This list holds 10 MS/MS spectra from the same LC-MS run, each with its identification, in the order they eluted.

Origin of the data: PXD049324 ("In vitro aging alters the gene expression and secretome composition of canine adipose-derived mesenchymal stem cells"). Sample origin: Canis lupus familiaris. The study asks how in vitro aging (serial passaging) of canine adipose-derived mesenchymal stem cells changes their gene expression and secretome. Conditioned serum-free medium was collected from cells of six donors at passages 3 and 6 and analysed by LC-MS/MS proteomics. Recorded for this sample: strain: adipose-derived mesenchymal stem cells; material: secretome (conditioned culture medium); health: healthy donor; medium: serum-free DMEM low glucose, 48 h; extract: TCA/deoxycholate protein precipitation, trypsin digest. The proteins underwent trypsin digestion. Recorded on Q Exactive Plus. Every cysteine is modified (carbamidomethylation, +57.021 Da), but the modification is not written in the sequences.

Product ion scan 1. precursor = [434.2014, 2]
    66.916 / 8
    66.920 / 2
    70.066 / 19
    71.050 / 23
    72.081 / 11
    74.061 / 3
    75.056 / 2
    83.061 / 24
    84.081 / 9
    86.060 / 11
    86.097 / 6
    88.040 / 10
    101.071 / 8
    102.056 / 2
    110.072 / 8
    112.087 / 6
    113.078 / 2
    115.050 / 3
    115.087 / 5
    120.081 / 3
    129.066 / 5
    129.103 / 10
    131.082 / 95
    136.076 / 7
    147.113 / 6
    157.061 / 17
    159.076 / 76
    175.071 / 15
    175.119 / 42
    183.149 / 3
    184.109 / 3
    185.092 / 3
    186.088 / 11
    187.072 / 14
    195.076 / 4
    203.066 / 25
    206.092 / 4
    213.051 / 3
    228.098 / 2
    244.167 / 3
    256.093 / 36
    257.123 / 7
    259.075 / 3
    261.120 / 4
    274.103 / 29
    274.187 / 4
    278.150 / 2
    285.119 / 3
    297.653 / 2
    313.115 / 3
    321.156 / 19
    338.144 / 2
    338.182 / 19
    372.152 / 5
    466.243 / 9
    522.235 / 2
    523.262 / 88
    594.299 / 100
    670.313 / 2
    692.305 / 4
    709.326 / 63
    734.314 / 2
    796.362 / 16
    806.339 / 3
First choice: ASDAGQYR [very strong, 99%]
Formula: C35H54N12O14; Calculated monoisotopic mass: 866.3882 Da; Precursor error: +0.0 ppm; Explained intensity: 75%; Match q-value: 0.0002
Peak labels:
  88.040 imm. D
  101.071 imm. Q
  112.087 imm. R-NH3
  129.066 int(AG)
  131.082 a2
  136.076 imm. Y
  159.076 b2
  175.071 int(SD-CO)
  175.119 y1
  186.088 int(GQ)
  187.072 int(DA)
  203.066 int(SD)
  256.093 b3-H2O
  257.123 int(AGQ)
  274.103 b3
  297.653 y5²⁺
  321.156 y2-NH3
  338.182 y2
  372.152 int(DAGQ)
  466.243 y3
  523.262 y4
  594.299 y5
  692.305 y6-NH3
  709.326 y6
  796.362 y7

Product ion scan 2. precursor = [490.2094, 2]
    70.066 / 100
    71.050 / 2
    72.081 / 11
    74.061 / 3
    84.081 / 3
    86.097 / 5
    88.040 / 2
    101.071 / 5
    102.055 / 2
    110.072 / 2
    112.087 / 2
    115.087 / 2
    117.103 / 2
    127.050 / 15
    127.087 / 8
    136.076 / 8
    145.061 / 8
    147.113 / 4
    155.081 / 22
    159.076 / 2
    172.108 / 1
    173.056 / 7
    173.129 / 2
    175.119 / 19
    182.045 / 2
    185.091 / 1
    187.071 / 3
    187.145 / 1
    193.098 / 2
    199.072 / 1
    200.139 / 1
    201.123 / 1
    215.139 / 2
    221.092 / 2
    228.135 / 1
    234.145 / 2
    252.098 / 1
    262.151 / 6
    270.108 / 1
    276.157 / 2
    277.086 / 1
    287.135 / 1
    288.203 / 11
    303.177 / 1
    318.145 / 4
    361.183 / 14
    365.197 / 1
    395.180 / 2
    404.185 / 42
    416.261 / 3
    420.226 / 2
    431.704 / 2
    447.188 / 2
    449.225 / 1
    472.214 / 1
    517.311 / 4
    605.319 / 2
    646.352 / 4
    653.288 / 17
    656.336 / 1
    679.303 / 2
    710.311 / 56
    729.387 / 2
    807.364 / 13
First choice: GDPGYEGER [very strong, 99%]
Formula: C40H58N12O17; Calculated monoisotopic mass: 978.4043 Da; Precursor error: -0.0 ppm; Explained intensity: 75%; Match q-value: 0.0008
Peak labels:
  70.066 imm. P
  88.040 imm. D
  102.055 imm. E
  112.087 imm. R-NH3
  127.087 int(PG-CO)
  136.076 imm. Y
  145.061 a2
  155.081 int(PG)
  159.076 int(EG-CO)
  173.056 b2
  175.119 y1
  187.071 int(EG)
  193.098 int(GY-CO)
  221.092 int(GY)
  252.098 b3-H2O
  270.108 b3
  287.135 y2-NH3
  318.145 y5-H2O²⁺
  361.183 y3
  395.180 y7-H2O²⁺
  404.185 y7²⁺
  447.188 int(PGYE)
  472.214 y4-H2O
  653.288 y5
  710.311 y6
  807.364 y7

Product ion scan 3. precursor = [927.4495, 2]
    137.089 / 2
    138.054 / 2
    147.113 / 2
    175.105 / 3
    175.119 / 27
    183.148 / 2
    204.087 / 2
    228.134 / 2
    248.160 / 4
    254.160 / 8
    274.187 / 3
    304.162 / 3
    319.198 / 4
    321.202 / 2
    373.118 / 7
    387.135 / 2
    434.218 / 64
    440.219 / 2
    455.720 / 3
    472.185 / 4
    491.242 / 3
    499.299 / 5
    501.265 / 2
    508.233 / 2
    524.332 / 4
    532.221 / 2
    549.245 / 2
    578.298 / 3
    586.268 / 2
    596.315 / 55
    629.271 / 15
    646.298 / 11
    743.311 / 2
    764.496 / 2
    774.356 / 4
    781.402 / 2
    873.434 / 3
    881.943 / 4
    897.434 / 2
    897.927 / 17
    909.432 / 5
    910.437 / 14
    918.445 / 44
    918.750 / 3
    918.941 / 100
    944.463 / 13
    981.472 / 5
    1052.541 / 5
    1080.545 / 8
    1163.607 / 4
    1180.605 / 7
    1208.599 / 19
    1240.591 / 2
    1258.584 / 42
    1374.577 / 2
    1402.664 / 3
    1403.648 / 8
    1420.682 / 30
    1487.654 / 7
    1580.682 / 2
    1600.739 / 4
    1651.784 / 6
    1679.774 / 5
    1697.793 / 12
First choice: RPIGGDGQEAVQPDCVR [very strong, 99%]
Formula: C75H124N26O27S; Calculated monoisotopic mass: 1852.8850 Da; Precursor error: -0.3 ppm; Explained intensity: 85%; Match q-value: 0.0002
Peak labels:
  175.119 y1
  228.134 int(VQ)
  254.160 b2
  274.187 y2
  373.118 int(PDC)
  434.218 y3
  455.720 b9²⁺
  472.185 int(PDCV)
  491.242 b10²⁺
  532.221 y4-NH3
  549.245 y4
  596.315 b6
  629.271 y5-NH3
  646.298 y5
  774.356 y6
  781.402 b8
  910.437 b9
  918.445 precursor-H2O²⁺
  918.941 precursor-NH3²⁺
  944.463 y8
  981.472 b10
  1052.541 a11
  1080.545 b11
  1180.605 a12
  1208.599 b12
  1258.584 y11
  1402.664 b14-H2O
  1403.648 b14-NH3
  1420.682 b14
  1487.654 y14
  1600.739 y15
  1651.784 a16
  1679.774 b16
  1697.793 y16

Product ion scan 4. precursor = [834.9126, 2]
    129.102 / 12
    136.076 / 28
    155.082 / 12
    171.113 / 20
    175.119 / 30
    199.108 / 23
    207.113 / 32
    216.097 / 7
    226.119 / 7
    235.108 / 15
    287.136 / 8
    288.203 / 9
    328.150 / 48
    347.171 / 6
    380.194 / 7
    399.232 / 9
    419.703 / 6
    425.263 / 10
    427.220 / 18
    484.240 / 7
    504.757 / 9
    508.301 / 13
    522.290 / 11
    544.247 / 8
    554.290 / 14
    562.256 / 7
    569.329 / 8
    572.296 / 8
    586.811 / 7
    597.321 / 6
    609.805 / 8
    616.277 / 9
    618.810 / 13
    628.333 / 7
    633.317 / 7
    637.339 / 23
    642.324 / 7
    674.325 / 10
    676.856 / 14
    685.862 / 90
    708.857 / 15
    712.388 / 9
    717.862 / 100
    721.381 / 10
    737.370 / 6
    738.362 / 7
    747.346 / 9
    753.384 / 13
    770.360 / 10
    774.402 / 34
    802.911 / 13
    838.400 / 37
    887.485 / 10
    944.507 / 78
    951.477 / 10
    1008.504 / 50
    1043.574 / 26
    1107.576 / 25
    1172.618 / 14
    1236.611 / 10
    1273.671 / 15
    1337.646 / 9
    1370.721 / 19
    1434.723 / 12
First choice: YAPTEVGLHEM(+15.99)HIR [very strong, 99%]
Formula: C73H113N21O22S; Calculated monoisotopic mass: 1667.8090 Da; Precursor error: +1.0 ppm; Explained intensity: 85%; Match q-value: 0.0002
Peak labels:
  136.076 imm. Y
  171.113 int(GL)
  175.119 y1
  199.108 int(PT)
  207.113 a2
  235.108 b2
  288.203 y2
  328.150 int(PTE)
  380.194 int(LHE)
  425.263 y3
  427.220 int(PTEV)
  484.240 int(PTEVG)
  504.757 y8²⁺
  508.301 y4-CH4SO
  522.290 y9-CH4SO²⁺
  544.247 b5-H2O
  554.290 y9²⁺
  562.256 b5
  572.296 y4
  586.811 y10-CH4SO²⁺
  597.321 int(PTEVGL)
  609.805 y10-H2O²⁺
  618.810 y10²⁺
  637.339 y5-CH4SO
  685.862 y12-CH4SO²⁺
  708.857 y12-H2O²⁺
  717.862 y12²⁺
  721.381 y13-CH4SO²⁺
  753.384 y13²⁺
  774.402 y6-CH4SO
  802.911 precursor-CH4SO²⁺
  838.400 y6
  887.485 y7-CH4SO
  944.507 y8-CH4SO
  951.477 y7
  1008.504 y8
  1043.574 y9-CH4SO
  1107.576 y9
  1172.618 y10-CH4SO
  1236.611 y10
  1273.671 y11-CH4SO
  1337.646 y11
  1370.721 y12-CH4SO
  1434.723 y12

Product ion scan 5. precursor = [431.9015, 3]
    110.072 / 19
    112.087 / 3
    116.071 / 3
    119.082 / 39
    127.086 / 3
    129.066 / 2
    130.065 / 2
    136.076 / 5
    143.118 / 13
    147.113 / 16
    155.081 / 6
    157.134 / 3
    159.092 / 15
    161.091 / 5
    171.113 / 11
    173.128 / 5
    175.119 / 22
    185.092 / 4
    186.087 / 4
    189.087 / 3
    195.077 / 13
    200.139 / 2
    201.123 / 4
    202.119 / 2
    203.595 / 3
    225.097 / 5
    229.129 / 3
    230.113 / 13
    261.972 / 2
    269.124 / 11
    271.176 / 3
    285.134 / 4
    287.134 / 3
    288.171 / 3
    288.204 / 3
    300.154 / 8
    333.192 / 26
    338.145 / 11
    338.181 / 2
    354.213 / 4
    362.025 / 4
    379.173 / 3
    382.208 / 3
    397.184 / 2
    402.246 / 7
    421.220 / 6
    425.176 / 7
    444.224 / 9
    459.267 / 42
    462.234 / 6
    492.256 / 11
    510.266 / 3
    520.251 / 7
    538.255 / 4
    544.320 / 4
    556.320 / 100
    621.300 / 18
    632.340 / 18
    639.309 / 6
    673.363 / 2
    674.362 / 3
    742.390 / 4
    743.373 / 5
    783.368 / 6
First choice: EAHSLTVPGNLR [very strong, 99%]
Formula: C55H92N18O18; Calculated monoisotopic mass: 1292.6837 Da; Precursor error: -0.8 ppm; Explained intensity: 49%; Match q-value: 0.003
Peak labels:
  110.072 imm. H
  112.087 imm. R-NH3
  127.086 int(PG-CO)
  155.081 int(PG)
  173.128 int(SL-CO)
  175.119 y1
  201.123 int(SL)
  225.097 int(HS)
  269.124 int(PGN)
  271.176 y2-NH3
  288.204 y2
  338.145 b3
  338.181 int(HSL)
  382.208 int(PGNL)
  397.184 a4
  402.246 y3
  425.176 b4
  459.267 y4
  520.251 b5-H2O
  556.320 y5
  621.300 b6-H2O
  639.309 b6

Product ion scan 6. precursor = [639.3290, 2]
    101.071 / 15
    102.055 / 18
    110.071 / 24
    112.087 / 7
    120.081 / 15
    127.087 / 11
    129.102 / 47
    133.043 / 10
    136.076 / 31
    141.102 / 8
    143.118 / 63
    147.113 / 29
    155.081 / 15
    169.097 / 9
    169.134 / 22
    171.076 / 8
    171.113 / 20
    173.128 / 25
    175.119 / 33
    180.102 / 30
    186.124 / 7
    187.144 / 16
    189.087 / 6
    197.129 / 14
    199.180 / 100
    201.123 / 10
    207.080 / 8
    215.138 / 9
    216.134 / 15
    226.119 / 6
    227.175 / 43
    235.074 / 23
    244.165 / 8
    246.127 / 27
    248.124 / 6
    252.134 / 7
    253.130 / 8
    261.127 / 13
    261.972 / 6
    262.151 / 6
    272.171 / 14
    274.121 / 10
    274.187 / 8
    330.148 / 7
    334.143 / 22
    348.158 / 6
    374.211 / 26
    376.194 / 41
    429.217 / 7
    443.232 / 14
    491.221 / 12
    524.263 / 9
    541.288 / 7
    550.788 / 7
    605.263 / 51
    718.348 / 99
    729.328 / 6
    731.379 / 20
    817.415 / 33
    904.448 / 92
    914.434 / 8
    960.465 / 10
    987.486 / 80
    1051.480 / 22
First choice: IIM(+15.99)SVLNDNSR [very strong, 99%]
Formula: C52H92N16O19S; Calculated monoisotopic mass: 1276.6445 Da; Precursor error: -0.9 ppm; Explained intensity: 53%; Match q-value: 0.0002
Peak labels:
  112.087 imm. R-NH3
  175.119 y1
  199.180 a2
  207.080 int(M(+15.99)S-CO)
  227.175 b2
  235.074 int(M(+15.99)S)
  261.127 int(IM(+15.99))
  262.151 y2
  330.148 int(IM(+15.99)S-H2O)
  334.143 int(M(+15.99)SV)
  348.158 int(IM(+15.99)S)
  374.211 b3
  376.194 y3
  443.232 b4-H2O
  491.221 y4
  605.263 y5
  718.348 y6
  817.415 y7
  904.448 y8
  987.486 y9-CH4SO
  1051.480 y9

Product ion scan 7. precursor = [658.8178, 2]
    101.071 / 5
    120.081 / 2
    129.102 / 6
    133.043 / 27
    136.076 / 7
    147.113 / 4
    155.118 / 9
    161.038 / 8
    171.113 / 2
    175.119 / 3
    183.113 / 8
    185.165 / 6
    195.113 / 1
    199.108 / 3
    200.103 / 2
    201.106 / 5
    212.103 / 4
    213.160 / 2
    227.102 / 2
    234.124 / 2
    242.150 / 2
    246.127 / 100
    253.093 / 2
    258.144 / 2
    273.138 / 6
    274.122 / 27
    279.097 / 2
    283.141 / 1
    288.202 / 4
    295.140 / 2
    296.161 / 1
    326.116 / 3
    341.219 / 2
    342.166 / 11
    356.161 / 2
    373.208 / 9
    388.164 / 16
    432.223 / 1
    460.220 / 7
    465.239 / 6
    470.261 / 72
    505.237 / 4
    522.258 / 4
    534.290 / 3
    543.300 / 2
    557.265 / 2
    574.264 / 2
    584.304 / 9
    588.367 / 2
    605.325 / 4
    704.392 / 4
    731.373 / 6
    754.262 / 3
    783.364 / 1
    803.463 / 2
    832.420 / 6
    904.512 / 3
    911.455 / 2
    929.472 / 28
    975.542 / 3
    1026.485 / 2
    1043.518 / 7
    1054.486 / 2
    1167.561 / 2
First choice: CLNPTFNPPEK [very strong, 99%]
Formula: C58H89N15O18S; Calculated monoisotopic mass: 1315.6231 Da; Precursor error: -1.5 ppm; Explained intensity: 73%; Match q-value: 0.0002
Peak labels:
  120.081 imm. F
  129.102 y1-H2O
  133.043 a1
  147.113 y1
  171.113 int(PT-CO)
  195.113 int(PP)
  199.108 int(PT)
  212.103 int(NP)
  227.102 int(PE)
  246.127 a2
  258.144 y2-H2O
  274.122 b2
  373.208 y3
  388.164 b3
  460.220 int(NPTF)
  465.239 y8²⁺
  470.261 y4
  522.258 y9²⁺
  584.304 y5
  731.373 y6
  832.420 y7
  911.455 y8-H2O
  929.472 y8
  1026.485 y9-NH3
  1043.518 y9

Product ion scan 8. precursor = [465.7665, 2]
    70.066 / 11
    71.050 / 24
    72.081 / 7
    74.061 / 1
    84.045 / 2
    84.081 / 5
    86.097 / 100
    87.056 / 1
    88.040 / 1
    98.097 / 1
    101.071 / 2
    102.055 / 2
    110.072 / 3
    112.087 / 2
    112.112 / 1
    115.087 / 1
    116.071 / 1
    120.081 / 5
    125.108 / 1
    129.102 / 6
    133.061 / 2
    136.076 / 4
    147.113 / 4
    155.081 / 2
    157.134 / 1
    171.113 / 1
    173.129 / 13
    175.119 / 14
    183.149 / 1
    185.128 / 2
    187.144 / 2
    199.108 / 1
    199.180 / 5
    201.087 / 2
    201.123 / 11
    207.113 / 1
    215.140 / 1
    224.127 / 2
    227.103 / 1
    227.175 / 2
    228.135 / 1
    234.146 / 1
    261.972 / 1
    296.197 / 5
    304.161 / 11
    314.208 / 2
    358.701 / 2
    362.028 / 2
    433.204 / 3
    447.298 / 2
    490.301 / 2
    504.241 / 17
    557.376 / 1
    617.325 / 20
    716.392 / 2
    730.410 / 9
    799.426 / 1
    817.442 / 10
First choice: LSILAEER [very strong, 99%]
Formula: C40H71N11O14; Calculated monoisotopic mass: 929.5182 Da; Precursor error: +0.3 ppm; Explained intensity: 68%
Peak labels:
  84.045 imm. E-H2O
  86.097 imm. L/I
  102.055 imm. E
  112.087 imm. R-NH3
  157.134 int(LA-CO)
  173.129 a2
  175.119 y1
  185.128 int(LA)
  199.180 int(IL-CO)
  201.087 int(AE)
  201.123 b2
  227.175 int(IL)
  296.197 b3-H2O
  304.161 y2
  314.208 b3
  433.204 y3
  504.241 y4
  617.325 y5
  730.410 y6
  799.426 y7-H2O
  817.442 y7

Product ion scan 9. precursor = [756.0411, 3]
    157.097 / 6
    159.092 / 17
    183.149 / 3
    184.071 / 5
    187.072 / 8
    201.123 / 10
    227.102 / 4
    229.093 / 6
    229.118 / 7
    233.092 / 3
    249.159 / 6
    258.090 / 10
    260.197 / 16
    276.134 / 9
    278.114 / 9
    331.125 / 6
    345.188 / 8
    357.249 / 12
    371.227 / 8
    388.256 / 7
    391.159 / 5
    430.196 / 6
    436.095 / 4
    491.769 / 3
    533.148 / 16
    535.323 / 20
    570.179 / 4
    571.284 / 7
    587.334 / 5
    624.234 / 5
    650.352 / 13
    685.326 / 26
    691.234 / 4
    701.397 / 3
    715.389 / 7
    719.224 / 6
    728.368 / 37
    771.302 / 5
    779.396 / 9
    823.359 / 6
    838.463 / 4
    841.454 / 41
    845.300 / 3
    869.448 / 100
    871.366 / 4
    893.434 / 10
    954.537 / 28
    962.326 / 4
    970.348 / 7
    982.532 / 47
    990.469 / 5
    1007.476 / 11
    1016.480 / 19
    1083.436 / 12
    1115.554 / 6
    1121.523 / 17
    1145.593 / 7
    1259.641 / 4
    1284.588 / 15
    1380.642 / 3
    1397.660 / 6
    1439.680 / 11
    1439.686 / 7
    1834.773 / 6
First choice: TSRPENAIIYNNNEDFQIK [very strong, 99%]
Formula: C98H152N28O34; Calculated monoisotopic mass: 2265.1026 Da; Precursor error: -0.5 ppm; Explained intensity: 60%; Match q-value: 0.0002
Peak labels:
  227.102 int(PE)
  229.093 int(NN)
  260.197 y2
  276.134 int(FQ)
  278.114 int(YN)
  345.188 b3
  371.227 y3-NH3
  388.256 y3
  391.159 int(DFQ)
  491.769 b9²⁺
  535.323 y4
  571.284 b5
  650.352 y5
  685.326 b6
  779.396 y6
  841.454 a8
  869.448 b8
  893.434 y7
  954.537 a9
  982.532 b9
  1007.476 y8
  1121.523 y9
  1145.593 b10
  1259.641 b11
  1284.588 y10
  1380.642 y11-NH3
  1397.660 y11
Another precursor seems to contribute: VGSGEPCCDWVGDEGAGHFVK [z=3] - b2 157.097, b5 430.196, y5 587.334, y7 715.389, y10 1016.480, y11 1115.554

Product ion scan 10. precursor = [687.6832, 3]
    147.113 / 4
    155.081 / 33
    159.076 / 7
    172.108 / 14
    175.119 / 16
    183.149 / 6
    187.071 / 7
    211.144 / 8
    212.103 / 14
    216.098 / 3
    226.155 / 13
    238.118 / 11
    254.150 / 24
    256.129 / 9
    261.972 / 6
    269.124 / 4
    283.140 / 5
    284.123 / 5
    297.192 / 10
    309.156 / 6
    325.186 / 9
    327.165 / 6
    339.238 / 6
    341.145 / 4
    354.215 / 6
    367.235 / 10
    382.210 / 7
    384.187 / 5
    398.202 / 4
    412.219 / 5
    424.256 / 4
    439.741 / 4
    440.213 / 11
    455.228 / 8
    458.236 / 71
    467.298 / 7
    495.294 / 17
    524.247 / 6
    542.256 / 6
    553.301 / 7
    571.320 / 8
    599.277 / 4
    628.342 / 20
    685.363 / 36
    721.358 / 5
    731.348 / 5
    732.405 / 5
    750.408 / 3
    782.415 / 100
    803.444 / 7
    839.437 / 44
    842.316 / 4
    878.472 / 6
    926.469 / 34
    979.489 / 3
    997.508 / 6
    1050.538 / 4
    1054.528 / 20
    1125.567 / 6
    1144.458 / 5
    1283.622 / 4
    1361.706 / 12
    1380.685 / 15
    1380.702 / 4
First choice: GEPGVLGAPGTAGASGPGGLPGER [very strong, 99%]
Formula: C87H141N27O31; Calculated monoisotopic mass: 2060.0287 Da; Precursor error: -0.4 ppm; Explained intensity: 77%; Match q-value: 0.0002
Peak labels:
  155.081 int(PG)
  159.076 a2
  175.119 y1
  183.149 int(LP-CO)
  187.071 b2
  211.144 int(LP)
  212.103 int(GPG)
  216.098 int(GAS)
  254.150 int(PGV)
  256.129 a3
  269.124 int(GPGG)
  283.140 int(GAPG)
  284.123 b3
  325.186 int(PGGL)
  327.165 int(APGT)
  341.145 b4
  367.235 int(PGVL)
  384.187 int(PGTAG)
  412.219 a5
  424.256 int(PGVLG)
  440.213 b5
  455.228 y10-NH3²⁺
  458.236 y4
  495.294 int(PGVLGA)
  553.301 b6
  571.320 y5
  628.342 y6
  685.363 y7
  782.415 y8
  839.437 y9
  926.469 y10
  979.489 y11-H2O
  997.508 y11
  1054.528 y12
  1125.567 y13
  1283.622 y15
  1380.685 y16